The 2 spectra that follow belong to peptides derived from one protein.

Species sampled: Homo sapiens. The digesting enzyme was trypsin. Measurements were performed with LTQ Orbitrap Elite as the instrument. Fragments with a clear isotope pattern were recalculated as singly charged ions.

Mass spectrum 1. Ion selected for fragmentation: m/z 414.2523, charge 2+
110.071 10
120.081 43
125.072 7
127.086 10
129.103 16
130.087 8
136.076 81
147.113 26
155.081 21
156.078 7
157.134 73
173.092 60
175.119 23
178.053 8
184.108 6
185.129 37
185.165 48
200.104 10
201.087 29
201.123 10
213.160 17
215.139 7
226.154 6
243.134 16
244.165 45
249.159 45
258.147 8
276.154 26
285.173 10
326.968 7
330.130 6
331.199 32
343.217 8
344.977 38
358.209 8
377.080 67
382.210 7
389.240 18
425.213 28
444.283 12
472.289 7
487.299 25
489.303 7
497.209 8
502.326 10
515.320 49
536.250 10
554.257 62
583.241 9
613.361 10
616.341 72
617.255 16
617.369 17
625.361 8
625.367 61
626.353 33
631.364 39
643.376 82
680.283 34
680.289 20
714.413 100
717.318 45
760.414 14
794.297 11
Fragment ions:
  129.103 y_1-H2O
  130.087 y_1-NH3
  147.113 y_1
  157.134 a_2
  185.129 b_2
  226.154 y_2-H2O
  244.165 y_2
  249.159 y_5-H2O(2+)
  331.199 y_3
  444.283 y_4
  515.320 y_5
  625.367 y_6-H2O
  626.353 y_6-NH3
  643.376 y_6
  714.413 y_7
Putative peptide: LAQALSPK
Confidence: very high

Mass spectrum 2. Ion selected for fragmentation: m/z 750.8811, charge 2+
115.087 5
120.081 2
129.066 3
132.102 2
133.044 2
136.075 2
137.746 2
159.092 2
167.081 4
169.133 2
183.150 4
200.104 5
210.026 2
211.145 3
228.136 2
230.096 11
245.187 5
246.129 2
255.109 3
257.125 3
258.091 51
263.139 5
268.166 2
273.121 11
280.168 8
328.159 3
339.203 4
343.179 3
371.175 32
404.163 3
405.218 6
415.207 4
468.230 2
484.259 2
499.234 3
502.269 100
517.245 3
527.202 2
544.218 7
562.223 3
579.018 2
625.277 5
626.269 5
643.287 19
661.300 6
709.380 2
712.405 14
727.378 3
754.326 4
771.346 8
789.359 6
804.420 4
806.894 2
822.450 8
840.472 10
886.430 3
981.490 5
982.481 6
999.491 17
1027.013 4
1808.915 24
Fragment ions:
  132.102 y_1
  133.044 imm(C(cam))
  183.150 internal-PI-CO
  211.145 internal-PI
  228.136 internal-VQ
  230.096 internal-PC(+57.02)-CO
  245.187 y_2
  255.109 b_3-H2O
  258.091 internal-PC(+57.02)
  273.121 b_3
  339.203 internal-QPI
  371.175 internal-IPC(+57.02)
  404.163 b_4
  405.218 y_3
  468.230 internal-PIPC(+57.02)
  484.259 y_4-H2O
  502.269 y_4
  544.218 b_6-H2O
  562.223 b_6
  643.287 b_7-H2O
  661.300 b_7
  712.405 y_6
  771.346 b_8-H2O
  789.359 b_8
  840.472 y_7
  981.490 b_10-H2O
  982.481 b_10-NH3
  999.491 b_10
Putative peptide: GSQMGTVQPIPC(+57.02)LL
Confidence: very high

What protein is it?
Constitutive coactivator of PPAR-gamma-like protein 1 (FAM120A, Q9NZB2).

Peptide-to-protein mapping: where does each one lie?
GSQMGTVQPIPCLL (520-533), LAQALSPK (740-747).

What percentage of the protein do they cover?
Of the 1118 residues in the protein, the peptides cover 22, or 2%.